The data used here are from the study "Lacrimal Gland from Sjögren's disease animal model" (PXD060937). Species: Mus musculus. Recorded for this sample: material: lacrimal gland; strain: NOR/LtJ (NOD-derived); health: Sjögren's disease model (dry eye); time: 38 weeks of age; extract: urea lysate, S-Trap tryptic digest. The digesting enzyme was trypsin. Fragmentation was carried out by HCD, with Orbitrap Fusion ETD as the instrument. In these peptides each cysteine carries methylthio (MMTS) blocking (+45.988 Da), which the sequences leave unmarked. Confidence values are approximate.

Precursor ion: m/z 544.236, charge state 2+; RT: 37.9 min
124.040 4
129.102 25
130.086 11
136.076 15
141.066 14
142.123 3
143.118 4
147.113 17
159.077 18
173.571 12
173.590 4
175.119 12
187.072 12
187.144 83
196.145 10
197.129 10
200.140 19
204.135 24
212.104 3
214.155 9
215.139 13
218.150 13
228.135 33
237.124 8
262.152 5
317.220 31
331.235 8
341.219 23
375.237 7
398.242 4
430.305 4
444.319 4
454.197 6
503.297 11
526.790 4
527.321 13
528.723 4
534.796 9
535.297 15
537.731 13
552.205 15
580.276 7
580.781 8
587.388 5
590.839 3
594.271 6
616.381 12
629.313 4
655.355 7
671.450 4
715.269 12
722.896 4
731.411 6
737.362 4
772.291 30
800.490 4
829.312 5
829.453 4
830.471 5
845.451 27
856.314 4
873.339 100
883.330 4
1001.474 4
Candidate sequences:
1. TITGYCNNR (confidence 99%)
Mods: only the fixed ones
Molecular formula: C43H70N14O15S2
Calculated monoisotopic mass: 1086.4586 Da
Bond coverage: 5 of 8
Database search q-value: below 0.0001
From protein: Lactoperoxidase (Lpo, Q5SW46)
Measured neutral mass: 1086.457 Da
Stretches of unproven order: T1-I2, C6-N8
Labelled peaks:
136.076  imm(Y)
175.119  y1
187.144  a2
197.129  b2-H2O
215.139  b2
552.205  y4
715.269  y5
772.291  y6
856.314  y7-NH3
873.339  y7